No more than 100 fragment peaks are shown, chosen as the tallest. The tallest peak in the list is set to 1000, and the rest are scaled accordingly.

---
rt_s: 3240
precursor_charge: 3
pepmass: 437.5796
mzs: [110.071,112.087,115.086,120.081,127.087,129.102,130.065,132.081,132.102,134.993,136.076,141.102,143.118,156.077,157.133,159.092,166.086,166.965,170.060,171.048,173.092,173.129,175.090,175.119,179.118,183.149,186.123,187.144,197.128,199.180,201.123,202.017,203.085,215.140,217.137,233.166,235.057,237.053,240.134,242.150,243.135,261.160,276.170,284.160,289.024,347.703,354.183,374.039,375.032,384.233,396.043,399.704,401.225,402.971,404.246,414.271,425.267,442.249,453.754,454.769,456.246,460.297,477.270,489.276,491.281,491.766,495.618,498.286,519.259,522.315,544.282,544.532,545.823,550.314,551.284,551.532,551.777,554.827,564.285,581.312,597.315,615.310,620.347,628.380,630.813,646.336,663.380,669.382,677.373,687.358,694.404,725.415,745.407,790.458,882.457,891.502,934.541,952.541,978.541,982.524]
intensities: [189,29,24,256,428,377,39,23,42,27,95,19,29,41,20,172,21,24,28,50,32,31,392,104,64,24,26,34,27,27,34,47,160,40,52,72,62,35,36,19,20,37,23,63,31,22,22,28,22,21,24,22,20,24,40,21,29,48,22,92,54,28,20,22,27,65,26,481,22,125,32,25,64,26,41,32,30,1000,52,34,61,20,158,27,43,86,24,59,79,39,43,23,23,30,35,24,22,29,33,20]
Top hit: AMLSTILYSRR, 0.99
Mods: none
Theoretical neutral mass: 1309.7176 Da
Mass error: -0.5 ppm
Protein: Proteasome subunit beta type-1 (PSMB1, P20618)
Position in protein: 118-128
Precursor neutral mass: 1309.717 Da
Order taken from the database: Y8-R10
Peak annotations: y9^2 554.827 | y8^2 498.286 | a2 175.090 | b2 203.085 | y10^2 620.347 | y1 175.119 | imm. Y 136.076 | y7^2 454.769 | y5-NH3 677.373 | y9-H2O^2 545.823 | y4-NH3 564.285 | y5 694.404 | internal-TI 215.140 | y6^2 404.246 | y4 581.312 | internal-TI-CO 187.144 | internal-LS 201.123 | y8-NH3 978.541 | internal-LS-CO 173.129 | y6-NH3 790.458 | imm. R-NH3 112.087 | internal-TI-H2O 197.128 | y7-NH3 891.502 | y5^2 347.703 | y8-H2O^2 489.276 | internal-ILYS 477.270 | y3-NH3 401.225

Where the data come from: Organisms in this study: Escherichia coli and Homo sapiens. Experimental condition: strain: A549; material: cells. No digest: the peptides were measured without adding a protease. The instrument was Orbitrap Exploris 480, and the fragmentation method was HCD.